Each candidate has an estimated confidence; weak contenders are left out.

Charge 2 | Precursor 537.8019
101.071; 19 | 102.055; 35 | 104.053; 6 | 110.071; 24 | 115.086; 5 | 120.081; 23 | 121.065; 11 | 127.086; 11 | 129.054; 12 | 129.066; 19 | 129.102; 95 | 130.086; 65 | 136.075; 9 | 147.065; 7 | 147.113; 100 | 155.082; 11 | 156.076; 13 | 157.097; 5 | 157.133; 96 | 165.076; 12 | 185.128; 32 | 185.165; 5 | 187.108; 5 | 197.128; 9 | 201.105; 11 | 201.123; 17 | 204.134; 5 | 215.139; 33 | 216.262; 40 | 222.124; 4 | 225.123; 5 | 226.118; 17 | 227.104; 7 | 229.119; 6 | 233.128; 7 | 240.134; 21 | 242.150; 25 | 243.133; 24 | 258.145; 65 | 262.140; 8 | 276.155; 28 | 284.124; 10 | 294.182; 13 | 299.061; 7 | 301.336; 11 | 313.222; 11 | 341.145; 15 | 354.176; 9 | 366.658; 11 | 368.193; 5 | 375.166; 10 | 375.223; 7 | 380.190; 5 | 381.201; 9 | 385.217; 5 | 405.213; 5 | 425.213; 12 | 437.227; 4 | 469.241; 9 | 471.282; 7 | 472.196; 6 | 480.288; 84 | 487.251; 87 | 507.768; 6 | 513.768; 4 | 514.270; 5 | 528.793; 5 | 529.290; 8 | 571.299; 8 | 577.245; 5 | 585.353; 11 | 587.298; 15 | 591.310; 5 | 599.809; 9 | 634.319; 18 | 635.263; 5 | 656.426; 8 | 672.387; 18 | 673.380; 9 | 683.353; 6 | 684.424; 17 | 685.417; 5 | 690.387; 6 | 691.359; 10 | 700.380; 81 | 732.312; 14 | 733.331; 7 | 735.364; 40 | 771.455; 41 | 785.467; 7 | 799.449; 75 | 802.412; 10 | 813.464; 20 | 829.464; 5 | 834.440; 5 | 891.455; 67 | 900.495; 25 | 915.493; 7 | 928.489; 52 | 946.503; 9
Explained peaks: 147.113 [y1], 276.155 [y2], 375.223 [y3], 591.310 [y5], 690.387 [y6], 480.288 [y8++], 229.119 [b2], 385.217 [b3], 587.298 [b5], 700.380 [b6], 799.449 [b7], 928.489 [b8], 129.102 [y1-H2O], 130.086 [y1-NH3], 258.145 [y2-H2O], 471.282 [y4-NH3], 829.464 [y7-NH3], 368.193 [b3-NH3], 683.353 [b6-NH3], 201.123 [a2], 672.387 [a6], 771.455 [a7], 900.495 [a8], 528.793 [p-H2O++], 529.290 [p-NH3++], 102.055 [imm. E]
Call: DIRVCLVEK
Conf.: 99%
Chemical formula: C46H83N13O14S
Precursor error: -1.0 ppm
Explained intensity: 44%
Bonds covered: 8 of 8
Source protein: Electron transfer flavoprotein-ubiquinone oxidoreductase, mitochondrial (Etfdh, Q921G7)
Organism: Mus musculus
Observed mass: 1073.589 Da

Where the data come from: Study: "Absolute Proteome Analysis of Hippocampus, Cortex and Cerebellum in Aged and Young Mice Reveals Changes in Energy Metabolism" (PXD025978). Sample species: Mus musculus. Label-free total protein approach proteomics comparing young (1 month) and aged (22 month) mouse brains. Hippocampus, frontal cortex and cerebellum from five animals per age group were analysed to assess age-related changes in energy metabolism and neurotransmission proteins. Recorded for this sample: strain: C57BL/10J; extract: SDS lysate, MED FASP LysC and trypsin digest. Enzymatic digestion was performed using trypsin. Setup: Q Exactive HF, HCD.